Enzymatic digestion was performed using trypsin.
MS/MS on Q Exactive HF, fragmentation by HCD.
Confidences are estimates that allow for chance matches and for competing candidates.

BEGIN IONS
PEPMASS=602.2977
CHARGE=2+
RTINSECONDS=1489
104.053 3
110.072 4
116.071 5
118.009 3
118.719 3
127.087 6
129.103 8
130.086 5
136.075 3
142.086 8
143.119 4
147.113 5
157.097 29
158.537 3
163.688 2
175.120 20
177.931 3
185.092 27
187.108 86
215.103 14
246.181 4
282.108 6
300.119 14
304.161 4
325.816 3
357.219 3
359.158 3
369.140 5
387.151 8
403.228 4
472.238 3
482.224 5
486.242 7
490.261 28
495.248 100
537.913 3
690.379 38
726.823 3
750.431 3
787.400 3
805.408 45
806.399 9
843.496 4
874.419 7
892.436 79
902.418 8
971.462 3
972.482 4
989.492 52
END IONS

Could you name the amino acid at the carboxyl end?
R, that is, arginine.

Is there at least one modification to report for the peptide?
Modifications to report: none.

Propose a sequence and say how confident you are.
1) DVPSDSLSVER 99%

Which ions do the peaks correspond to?
175.120 = y1 | 304.161 = y2 | 403.228 = y3 | 490.261 = y4 | 690.379 = y6 | 805.408 = y7 | 892.436 = y8 | 989.492 = y9 | 495.248 = y9^2+ | 215.103 = b2 | 787.400 = y7-18 | 874.419 = y8-18 | 486.242 = y9-18^2+ | 187.108 = a2 | 157.097 = int PS-28 | 185.092 = int PS | 282.108 = int PSD-18 | 300.119 = int PSD | 387.151 = int PSDS

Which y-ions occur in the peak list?
y1, y2, y3, y4, y6, y7, y8 and y9.

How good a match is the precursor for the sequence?
The m/z calculates to 602.2962, so the error is +2.5 ppm.